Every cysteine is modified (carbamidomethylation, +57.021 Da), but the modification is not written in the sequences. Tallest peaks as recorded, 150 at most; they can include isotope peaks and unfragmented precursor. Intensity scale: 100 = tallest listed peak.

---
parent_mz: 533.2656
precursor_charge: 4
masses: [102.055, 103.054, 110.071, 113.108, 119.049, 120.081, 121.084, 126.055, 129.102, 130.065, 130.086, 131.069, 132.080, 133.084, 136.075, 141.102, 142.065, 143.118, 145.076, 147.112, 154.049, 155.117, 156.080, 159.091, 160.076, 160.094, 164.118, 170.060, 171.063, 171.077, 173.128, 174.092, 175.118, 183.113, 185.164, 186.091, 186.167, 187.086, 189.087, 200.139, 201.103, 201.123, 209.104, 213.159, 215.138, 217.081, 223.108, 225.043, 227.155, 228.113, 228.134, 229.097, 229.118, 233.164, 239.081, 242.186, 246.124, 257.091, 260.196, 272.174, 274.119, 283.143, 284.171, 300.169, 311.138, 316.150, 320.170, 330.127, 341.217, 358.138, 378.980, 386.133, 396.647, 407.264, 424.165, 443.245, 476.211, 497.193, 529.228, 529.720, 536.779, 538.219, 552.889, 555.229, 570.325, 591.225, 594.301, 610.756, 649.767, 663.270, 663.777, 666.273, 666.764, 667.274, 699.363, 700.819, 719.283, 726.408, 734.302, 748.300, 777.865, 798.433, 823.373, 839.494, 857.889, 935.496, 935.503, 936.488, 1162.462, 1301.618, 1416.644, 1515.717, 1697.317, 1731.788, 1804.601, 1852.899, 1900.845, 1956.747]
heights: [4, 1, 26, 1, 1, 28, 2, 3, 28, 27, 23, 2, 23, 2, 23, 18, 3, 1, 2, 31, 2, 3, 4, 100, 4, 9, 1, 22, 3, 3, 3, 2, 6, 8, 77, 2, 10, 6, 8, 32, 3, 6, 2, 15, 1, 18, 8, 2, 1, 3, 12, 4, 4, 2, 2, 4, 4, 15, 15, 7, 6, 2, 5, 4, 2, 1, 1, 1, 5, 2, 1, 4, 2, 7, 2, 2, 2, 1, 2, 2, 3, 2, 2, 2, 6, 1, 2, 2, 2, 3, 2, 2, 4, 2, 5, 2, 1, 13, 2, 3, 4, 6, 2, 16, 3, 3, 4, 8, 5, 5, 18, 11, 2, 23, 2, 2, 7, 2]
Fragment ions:
- 102.06: immonium E
- 110.07: immonium H
- 120.08: immonium F
- 121.08: immonium F 13C
- 129.10: y1-H2O
- 130.09: y1-NH3
- 136.08: immonium Y
- 147.11: y1
- 159.09: immonium W
- 160.09: immonium W 13C
- 185.16: a2
- 186.17: a2 13C
- 189.09: internal-SE-CO
- 201.12: internal-EV-CO
- 213.16: b2
- 217.08: internal-SE
- 229.12: internal-EV
- 242.19: y2-H2O
- 246.12: internal-WS-CO
- 260.20: y2
- 272.17: internal-LW-CO
- 274.12: internal-WS
- 283.14: internal-YF-CO
- 300.17: internal-LW
- 311.14: internal-YF
- 316.15: internal-SEV
- 330.13: internal-VDD
- 407.26: y3
- 536.78: y8(2+)
- 570.33: y4
- 699.36: y5
- 798.43: y6
- 857.89: y14-NH3(2+)
- 935.50: y7
- 1301.62: y10
- 1416.64: y11
- 1515.72: y12
- 1731.79: y14
- 1900.85: y15-NH3
Top hit: VLWSEVDDNHHVEYFLK
Estimated confidence: 90%
Modifications: none | Calculated mass: 2129.0218 Da | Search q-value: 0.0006 | Measured neutral mass: 2129.033 Da | Residues whose order the peaks leave open: V1-L2, S4-E5, D8-N9

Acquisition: The sample was digested using trypsin. Tandem mass spectra were obtained on Q Exactive. The peak lists were processed by MaxQuant, which moves fragments of known charge to their 1+ m/z.